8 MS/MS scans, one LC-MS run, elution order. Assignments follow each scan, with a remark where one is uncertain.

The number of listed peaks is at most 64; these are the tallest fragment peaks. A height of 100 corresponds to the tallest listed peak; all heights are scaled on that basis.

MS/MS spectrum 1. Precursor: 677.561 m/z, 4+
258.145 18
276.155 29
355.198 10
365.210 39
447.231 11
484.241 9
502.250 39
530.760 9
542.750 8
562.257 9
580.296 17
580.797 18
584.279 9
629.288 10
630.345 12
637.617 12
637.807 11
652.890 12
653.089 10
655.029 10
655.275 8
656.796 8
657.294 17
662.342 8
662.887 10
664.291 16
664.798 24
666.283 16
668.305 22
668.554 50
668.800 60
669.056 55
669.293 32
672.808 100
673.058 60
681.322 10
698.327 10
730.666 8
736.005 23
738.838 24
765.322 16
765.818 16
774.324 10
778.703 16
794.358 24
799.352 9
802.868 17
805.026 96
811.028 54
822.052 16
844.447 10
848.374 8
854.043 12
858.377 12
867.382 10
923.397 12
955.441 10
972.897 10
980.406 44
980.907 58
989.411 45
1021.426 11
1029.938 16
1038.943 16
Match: ENEKNTEKEQDSDVSEDVKPEEK with an M+1 precursor (confidence 99%)
Mods: none
Elemental formula: C109H176N30O50
Theoretical neutral mass: 2705.2152 Da
Bonds covered: 15 of 22
Source protein: SWI/SNF complex subunit SMARCC1 (Smarcc1, P97496)
Position in protein: 810-832
Identified fragments: 258.145 -> y2-H2O, 276.155 -> y2, 355.198 -> int KPE, 365.210 -> y6 2+, 484.241 -> y4-H2O, 502.250 -> y4, 530.760 -> y9 2+, 542.750 -> b9-H2O 2+, 580.296 -> y10 2+, 580.797 -> y10 2+ isotope, 584.279 -> y20 4+, 630.345 -> y5, 637.807 -> y11 2+, 664.291 -> b11-H2O 2+, 664.798 -> b11-H2O 2+ isotope, 672.808 -> prec-H2O 4+, 673.058 -> prec-NH3 4+, 681.322 -> y12 2+, 736.005 -> y19 3+, 738.838 -> y13 2+, 765.322 -> b13-H2O 2+, 765.818 -> b13-NH3 2+, 774.324 -> b13 2+, 778.703 -> y20 3+, 794.358 -> y14-NH3 2+, 802.868 -> y14 2+, 811.028 -> b21 3+, 844.447 -> y7, 854.043 -> b22 3+, 858.377 -> b15-H2O 2+, 867.382 -> b15 2+, 955.441 -> b8-H2O, 980.406 -> b17-H2O 2+, 980.907 -> b17-H2O 2+ isotope, 989.411 -> b17 2+, 1029.938 -> b18-H2O 2+, 1038.943 -> b18 2+

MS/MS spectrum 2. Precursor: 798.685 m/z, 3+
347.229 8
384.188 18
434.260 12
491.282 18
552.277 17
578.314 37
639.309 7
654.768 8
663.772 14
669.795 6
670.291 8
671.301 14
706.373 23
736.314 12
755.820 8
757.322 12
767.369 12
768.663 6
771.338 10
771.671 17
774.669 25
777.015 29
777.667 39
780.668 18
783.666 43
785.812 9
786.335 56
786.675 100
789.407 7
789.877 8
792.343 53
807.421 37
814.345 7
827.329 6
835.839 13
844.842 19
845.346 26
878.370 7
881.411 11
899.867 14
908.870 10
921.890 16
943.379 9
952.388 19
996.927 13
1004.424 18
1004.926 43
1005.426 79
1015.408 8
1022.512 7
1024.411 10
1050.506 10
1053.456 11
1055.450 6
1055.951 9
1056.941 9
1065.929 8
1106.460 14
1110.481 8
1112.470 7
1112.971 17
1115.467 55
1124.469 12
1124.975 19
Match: APNTPASGANGDGSM[Oxidation]S[Formyl]QTQSGSTVK (confidence 45%); APNTPASGANGDGS[Formyl]M[Oxidation]SQTQSGSTVK (confidence 40%)
The doubt is over which residue is modified.
Source protein: Protease 1 (P15636)
Position in protein: 287-311
Identified fragments under the best match: 347.229 -> y3, 384.188 -> b4, 434.260 -> y4, 491.282 -> y5, 552.277 -> b6, 578.314 -> y6, 639.309 -> b7, 671.301 -> y13 2+, 706.373 -> y7, 757.322 -> y15 2+, 767.369 -> b9, 789.407 -> y8-H2O, 807.421 -> y8, 814.345 -> y16 2+, 878.370 -> y18 2+, 881.411 -> b10, 921.890 -> y19 2+, 996.927 -> y21-H2O 2+, 1050.506 -> y10, 1053.456 -> b12, 1110.481 -> b13

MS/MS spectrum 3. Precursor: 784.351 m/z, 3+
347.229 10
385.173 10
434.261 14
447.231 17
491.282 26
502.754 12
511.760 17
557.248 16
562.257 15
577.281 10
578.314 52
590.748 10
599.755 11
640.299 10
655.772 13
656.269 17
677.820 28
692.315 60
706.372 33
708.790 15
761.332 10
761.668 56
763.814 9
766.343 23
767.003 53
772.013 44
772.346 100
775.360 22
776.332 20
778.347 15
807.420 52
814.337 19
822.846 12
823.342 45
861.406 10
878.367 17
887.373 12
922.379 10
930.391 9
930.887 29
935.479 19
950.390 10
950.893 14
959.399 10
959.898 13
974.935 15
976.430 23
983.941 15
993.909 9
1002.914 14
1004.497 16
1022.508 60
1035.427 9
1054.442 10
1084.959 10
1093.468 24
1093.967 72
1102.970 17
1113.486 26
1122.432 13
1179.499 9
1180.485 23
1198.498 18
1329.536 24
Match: APN[Deamidated]TPASGANGDGSMSQTQSGSTVK (confidence 90%)
Mods: deamidation on N3
Elemental formula: C92H151N29O41S
Theoretical neutral mass: 2350.0343 Da
Bonds covered: 12 of 24
Source protein: Protease 1 (P15636)
Position in protein: 287-311
Identified fragments: 347.229 -> y3, 385.173 -> b4, 434.261 -> y4, 491.282 -> y5, 502.754 -> y10-H2O 2+, 511.760 -> y10 2+, 577.281 -> y11 2+, 578.314 -> y6, 640.299 -> b7, 706.372 -> y7, 778.347 -> prec-H2O 3+, 807.420 -> y8, 935.479 -> y9, 974.935 -> y21-H2O 2+, 983.941 -> y21 2+, 1004.497 -> y10-H2O, 1022.508 -> y10, 1054.442 -> b12, 1180.485 -> b14-H2O, 1198.498 -> b14, 1329.536 -> b15

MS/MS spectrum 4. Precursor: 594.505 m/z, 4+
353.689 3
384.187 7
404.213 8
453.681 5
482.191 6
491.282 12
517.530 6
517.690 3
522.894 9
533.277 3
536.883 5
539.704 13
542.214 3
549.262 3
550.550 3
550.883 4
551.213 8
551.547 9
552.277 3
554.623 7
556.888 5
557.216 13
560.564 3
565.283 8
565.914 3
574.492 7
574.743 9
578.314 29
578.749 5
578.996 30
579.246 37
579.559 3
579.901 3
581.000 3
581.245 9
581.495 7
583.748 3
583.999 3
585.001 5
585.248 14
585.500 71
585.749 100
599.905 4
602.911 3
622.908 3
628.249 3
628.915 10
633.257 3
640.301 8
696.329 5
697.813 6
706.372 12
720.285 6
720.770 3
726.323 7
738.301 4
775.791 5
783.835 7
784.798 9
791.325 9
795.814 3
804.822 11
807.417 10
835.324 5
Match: PNTPASGANGDGS[Phospho]M[Oxidation]SQTQSGSTVK (confidence 20%); PNT[Phospho]PASGANGDGSM[Oxidation]SQTQSGSTVK (confidence 15%); PNTPASGANGDGSM[Oxidation]S[Phospho]QTQSGSTVK (confidence 10%); something unlisted (confidence 55%)
The doubt is over which residue is modified.
Identified fragments under the best match: 353.689 -> y7 2+, 404.213 -> y8 2+, 491.282 -> y5, 578.314 -> y6, 696.329 -> b8, 706.372 -> y7, 807.417 -> y8

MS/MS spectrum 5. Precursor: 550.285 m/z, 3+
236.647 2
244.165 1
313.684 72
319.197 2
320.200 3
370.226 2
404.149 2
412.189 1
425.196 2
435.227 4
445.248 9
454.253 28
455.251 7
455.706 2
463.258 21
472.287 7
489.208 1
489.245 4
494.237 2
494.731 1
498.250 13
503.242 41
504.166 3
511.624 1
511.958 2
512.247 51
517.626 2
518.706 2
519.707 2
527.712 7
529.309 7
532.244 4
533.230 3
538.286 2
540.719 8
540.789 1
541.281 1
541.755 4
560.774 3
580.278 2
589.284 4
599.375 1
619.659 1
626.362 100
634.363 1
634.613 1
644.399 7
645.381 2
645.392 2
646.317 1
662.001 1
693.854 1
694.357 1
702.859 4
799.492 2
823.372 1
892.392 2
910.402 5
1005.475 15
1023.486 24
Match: LLRSS[Phospho]ADSLPGPISR (confidence 55%); LLRS[Phospho]SADSLPGPISR (confidence 30%); something unlisted (confidence 15%)
The doubt is over which residue is modified.
Source protein: Nuclear receptor coactivator 5 (Ncoa5, Q91W39)
Position in protein: 374-388
Identified fragments under the best match: 236.647 -> y4 2+, 313.684 -> y6 2+, 370.226 -> y7 2+, 412.189 -> b7 2+, 455.706 -> b8 2+, 463.258 -> b9-H3PO4 2+, 472.287 -> y4, 503.242 -> b9-H2O 2+, 512.247 -> b9 2+, 517.626 -> prec-H3PO4 3+, 529.309 -> y5, 541.281 -> y11-H3PO4 2+, 560.774 -> b10 2+, 580.278 -> b11-H2O 2+, 589.284 -> b11 2+, 626.362 -> y6, 694.357 -> b13 2+, 823.372 -> b7, 892.392 -> b8-H2O, 910.402 -> b8, 1005.475 -> b9-H2O, 1023.486 -> b9

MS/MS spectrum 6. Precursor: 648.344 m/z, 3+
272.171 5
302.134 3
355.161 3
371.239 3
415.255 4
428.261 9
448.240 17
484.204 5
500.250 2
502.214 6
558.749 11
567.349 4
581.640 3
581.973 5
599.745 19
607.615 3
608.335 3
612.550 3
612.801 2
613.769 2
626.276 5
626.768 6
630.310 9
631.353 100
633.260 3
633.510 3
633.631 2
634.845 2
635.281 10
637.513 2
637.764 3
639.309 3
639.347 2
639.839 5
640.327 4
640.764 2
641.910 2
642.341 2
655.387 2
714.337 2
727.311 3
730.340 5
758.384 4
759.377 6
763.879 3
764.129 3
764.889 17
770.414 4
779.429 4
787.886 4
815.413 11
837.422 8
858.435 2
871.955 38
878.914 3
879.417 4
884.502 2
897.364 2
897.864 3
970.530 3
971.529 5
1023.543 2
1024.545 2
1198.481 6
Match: TVITPDPNLSIDQVGVPR plus a sodium ion in place of a proton (+21.982 Da), site not determined (confidence 90%)
Source protein: DNA-directed RNA polymerase II subunit RPB1 (Polr2a, P08775)
Position in protein: 365-382
Identified fragments: 272.171 -> y2, 371.239 -> y3, 415.255 -> b4, 428.261 -> y4, 581.640 -> y16 3+, 581.973 -> y16 3+ isotope, 639.347 -> y12-NH3 2+, 640.327 -> int PNLSID, 642.341 -> prec-H2O 3+, 655.387 -> y6, 764.889 -> y14 2+, 770.414 -> y7, 815.413 -> y15 2+, 871.955 -> y16 2+, 970.530 -> y9

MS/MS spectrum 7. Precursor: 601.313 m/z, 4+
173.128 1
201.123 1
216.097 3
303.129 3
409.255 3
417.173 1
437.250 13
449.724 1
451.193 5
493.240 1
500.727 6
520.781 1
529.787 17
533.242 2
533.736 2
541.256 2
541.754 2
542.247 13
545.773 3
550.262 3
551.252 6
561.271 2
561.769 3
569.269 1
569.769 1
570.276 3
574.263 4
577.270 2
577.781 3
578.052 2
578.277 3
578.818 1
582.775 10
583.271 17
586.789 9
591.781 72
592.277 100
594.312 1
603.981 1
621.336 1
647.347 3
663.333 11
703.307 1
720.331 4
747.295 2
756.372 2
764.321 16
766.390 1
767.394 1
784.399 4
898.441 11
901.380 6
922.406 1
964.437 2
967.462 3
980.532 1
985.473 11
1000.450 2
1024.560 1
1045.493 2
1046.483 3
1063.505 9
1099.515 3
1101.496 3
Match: SIVHPSYNSNTLNNDIM[Oxidation]LIKL (confidence 70%); something unlisted (confidence 30%)
Identified fragments: 173.128 -> a2, 201.123 -> b2, 216.097 -> int NT, 303.129 -> int SNT, 409.255 -> a4, 417.173 -> int NSNT, 437.250 -> b4, 449.724 -> b8 2+, 493.240 -> b9 2+, 541.256 -> b10-H2O 2+, 541.754 -> b10-NH3 2+, 550.262 -> b10 2+, 591.781 -> b11-H2O 2+, 592.277 -> b11-NH3 2+, 621.336 -> b6, 766.390 -> b7-H2O, 784.399 -> b7, 898.441 -> b8, 967.462 -> b9-H2O, 985.473 -> b9, 1063.505 -> b19-NH3 2+, 1099.515 -> b10

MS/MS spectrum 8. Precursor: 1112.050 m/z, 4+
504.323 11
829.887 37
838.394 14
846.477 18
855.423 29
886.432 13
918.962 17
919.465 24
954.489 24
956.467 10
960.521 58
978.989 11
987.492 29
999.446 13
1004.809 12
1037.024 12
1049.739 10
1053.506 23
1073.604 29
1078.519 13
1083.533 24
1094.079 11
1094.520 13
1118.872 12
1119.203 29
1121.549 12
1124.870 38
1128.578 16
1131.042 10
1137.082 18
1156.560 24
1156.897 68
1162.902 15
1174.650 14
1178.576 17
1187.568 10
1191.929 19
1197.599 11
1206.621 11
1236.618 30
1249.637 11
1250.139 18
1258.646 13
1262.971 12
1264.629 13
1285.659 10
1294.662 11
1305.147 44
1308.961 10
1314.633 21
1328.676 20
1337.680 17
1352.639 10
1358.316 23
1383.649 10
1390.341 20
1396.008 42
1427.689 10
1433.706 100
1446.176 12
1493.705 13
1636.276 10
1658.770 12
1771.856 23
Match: LGEDNINVVEGNEQFISAS[Formyl]KSIVHPSYNSNTLNNDIMLIK (confidence 25%); LGEDNINVVEGNEQFISASK[Formyl]SIVHPSYNSNTLNNDIMLIK (confidence 5%); LGEDNINVVEGNEQFISASKS[Formyl]IVHPSYNSNTLNNDIMLIK (confidence 5%); something unlisted (confidence 65%)
The doubt is over which residue is modified.
Identified fragments under the best match: 504.323 -> y4, 838.394 -> b8-NH3, 846.477 -> y7, 855.423 -> b8, 918.962 -> y16 2+, 919.465 -> y16 2+ isotope, 954.489 -> b9, 960.521 -> y8, 987.492 -> y17 2+, 1037.024 -> y18 2+, 1073.604 -> y9, 1078.519 -> b20-NH3 2+, 1083.533 -> b10, 1124.870 -> b31 3+, 1128.578 -> y20-NH3 2+, 1137.082 -> y20 2+, 1174.650 -> y10, 1178.576 -> b22-NH3 2+, 1197.599 -> y32 3+, 1236.618 -> b23 2+, 1249.637 -> y22-H2O 2+, 1250.139 -> y22-NH3 2+, 1258.646 -> y22 2+, 1285.659 -> y23-NH3 2+, 1305.147 -> b24 2+, 1314.633 -> b36 3+, 1328.676 -> y24-H2O 2+, 1337.680 -> y24 2+, 1358.316 -> b37 3+, 1383.649 -> b13, 1396.008 -> b38 3+, 1433.706 -> b39 3+, 1636.276 -> b30 2+, 1658.770 -> b15, 1771.856 -> b16

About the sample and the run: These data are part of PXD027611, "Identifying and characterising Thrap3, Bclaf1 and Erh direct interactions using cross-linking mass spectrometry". Source organism: Mus musculus. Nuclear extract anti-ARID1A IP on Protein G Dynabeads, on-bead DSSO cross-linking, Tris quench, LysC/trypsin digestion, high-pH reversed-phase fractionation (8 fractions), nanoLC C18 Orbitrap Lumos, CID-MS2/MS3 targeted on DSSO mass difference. Sample details: strain: mouse embryonic stem cells; material: nuclear extract; treatment: DSSO cross-linking; extract: anti-ARID1A immunoprecipitation, high-pH reversed-phase fractionated. Cleavage enzyme: trypsin. The instrument was Orbitrap Fusion Lumos, and the fragmentation method was CID.